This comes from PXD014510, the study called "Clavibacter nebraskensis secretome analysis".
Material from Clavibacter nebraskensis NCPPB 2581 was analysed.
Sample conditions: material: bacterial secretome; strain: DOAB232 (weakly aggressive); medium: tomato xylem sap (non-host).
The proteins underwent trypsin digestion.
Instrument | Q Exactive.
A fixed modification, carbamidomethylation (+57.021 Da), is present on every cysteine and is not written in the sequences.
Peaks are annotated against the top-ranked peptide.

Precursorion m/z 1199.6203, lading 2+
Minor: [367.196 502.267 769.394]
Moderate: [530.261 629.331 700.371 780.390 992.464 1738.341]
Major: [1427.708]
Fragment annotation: 780.390 = y7; 992.464 = y9; 1427.708 = y14; 367.196 = b4; 530.261 = b5; 629.331 = b6; 700.371 = b7; 769.394 = b8-H2O; 502.267 = a5
Rank 1: [-17.0265]-QLAAYVASLAPGPAIPDGQYLDGK, probability 0.90
Chemical formula: C110H168N26O34
Monoisotopic mass: 2397.2216 Da
Precursor mass error: +1.8 ppm
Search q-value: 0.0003
From protein: Cytochrome bc1 complex cytochrome c subunit (qcrC, A0AAI8ZIN2)
Location: 122-145
Organism: Clavibacter nebraskensis
Neutral mass: 2397.226 Da
Order taken from the database: Q1-A4, S8-A10, P11-I15, P16-D17, G18-K24